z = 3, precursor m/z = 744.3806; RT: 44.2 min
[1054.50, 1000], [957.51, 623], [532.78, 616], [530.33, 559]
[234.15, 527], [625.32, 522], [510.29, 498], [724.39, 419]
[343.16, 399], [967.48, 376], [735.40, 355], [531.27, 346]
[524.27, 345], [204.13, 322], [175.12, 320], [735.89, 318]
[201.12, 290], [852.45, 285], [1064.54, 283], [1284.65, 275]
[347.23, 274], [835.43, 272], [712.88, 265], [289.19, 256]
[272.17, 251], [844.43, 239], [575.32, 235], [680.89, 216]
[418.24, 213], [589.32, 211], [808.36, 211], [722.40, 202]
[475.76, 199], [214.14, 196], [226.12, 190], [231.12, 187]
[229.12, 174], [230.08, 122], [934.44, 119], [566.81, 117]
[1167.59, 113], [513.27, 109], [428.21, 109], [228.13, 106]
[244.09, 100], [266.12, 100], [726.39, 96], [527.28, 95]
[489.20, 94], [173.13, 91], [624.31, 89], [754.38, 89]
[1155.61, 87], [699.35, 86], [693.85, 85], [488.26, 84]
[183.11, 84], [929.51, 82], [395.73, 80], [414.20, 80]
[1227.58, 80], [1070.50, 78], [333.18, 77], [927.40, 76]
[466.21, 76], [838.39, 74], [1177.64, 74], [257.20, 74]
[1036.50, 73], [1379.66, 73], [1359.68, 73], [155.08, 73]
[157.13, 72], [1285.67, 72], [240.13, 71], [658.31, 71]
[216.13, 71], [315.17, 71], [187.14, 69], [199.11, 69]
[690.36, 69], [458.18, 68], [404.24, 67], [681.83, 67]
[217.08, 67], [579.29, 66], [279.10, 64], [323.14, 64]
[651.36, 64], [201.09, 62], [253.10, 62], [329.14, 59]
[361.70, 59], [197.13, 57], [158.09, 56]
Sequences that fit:
1. KKHQEALNDLSDQVDYLSK (prob. 99%)
Formula: C96H155N27O34
Calculated mass: 2230.1230 Da
Mass error: -1.3 ppm
Bond coverage: 13 of 18
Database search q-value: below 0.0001
From protein: Paramyosin (DPMN_112278, A0A9D4QQI0)
Protein positions: 116-134
Neutral mass: 2230.120 Da
Order not shown by the fragments: H3-E5, N8-D9, S18-K19
Annotated peaks: {"int LS-CO": 173.13, "int LS-H2O": 183.11, "int EA": 201.09, "int LS": 201.12, "y2-H2O": 216.13, "int LN": 228.13, "int DL": 229.12, "int ND": 230.08, "y2": 234.15, "int DQ": 244.09, "b2": 257.20, "int HQ": 266.12, "int DY": 279.10, "int QEA": 329.14, "int LND": 343.16, "y3": 347.23, "b6²⁺": 361.70, "int ALND": 414.20, "b7²⁺": 418.24, "int DQVD": 458.18, "y4": 510.29, "b9-NH3²⁺": 524.27, "b9²⁺": 532.78, "b10²⁺": 589.32, "b11-NH3²⁺": 624.31, "y5": 625.32, "b5": 651.36, "b12-NH3²⁺": 681.83, "b12²⁺": 690.36, "b6": 722.40, "y6": 724.39, "b13²⁺": 754.38, "y7-NH3": 835.43, "y7": 852.45, "b16-NH3²⁺": 934.44, "y8": 967.48, "y9-H2O": 1036.50, "y9": 1054.50, "b9": 1064.54, "y10": 1167.59, "b10": 1177.64}

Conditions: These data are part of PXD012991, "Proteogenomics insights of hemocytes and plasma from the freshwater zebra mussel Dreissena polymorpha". The sample derives from Dreissena polymorpha. Protein digestion was performed with trypsin. Instrument: Q Exactive.